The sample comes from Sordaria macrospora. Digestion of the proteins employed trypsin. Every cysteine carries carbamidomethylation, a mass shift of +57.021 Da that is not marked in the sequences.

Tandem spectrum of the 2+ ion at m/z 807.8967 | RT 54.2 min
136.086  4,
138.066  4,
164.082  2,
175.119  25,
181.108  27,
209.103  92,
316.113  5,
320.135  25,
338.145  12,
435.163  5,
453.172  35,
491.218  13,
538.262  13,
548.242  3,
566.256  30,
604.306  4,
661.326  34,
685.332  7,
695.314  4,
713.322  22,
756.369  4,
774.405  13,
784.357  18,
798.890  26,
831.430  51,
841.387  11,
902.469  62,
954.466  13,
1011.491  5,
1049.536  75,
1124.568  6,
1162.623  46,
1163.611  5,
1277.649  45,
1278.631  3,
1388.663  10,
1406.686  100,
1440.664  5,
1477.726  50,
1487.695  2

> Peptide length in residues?
Residue count: 15.

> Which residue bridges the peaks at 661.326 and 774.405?
The interval measures 113.079 and matches leucine or isoleucine (L/I), residue mass 113.084.

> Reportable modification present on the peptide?
Modifications to report: none.

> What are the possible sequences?
HAEDLFAGIGISNDR [very high]

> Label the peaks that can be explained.
y1 175.119
a2 181.108
b2 209.103
internal AED 316.113
b3-18 320.135
b3 338.145
b4-18 435.163
b4 453.172
y4 491.218
a5 538.262
b5-18 548.242
b5 566.256
y5 604.306
y6 661.326
a6 685.332
b6-18 695.314
b6 713.322
a7 756.369
y7 774.405
b7 784.357
prec-18(2+) 798.890
y8 831.430
b8 841.387
y9 902.469
b9 954.466
b10 1011.491
y10 1049.536
b11 1124.568
y11 1162.623
y12 1277.649
y13-18 1388.663
y13 1406.686
b14 1440.664
y14 1477.726

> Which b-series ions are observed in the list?
b2, b3, b4, b5, b6, b7, b8, b9, b10, b11 and b14.

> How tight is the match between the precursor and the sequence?
The error is -0.6 ppm relative to the theoretical m/z of 807.8972.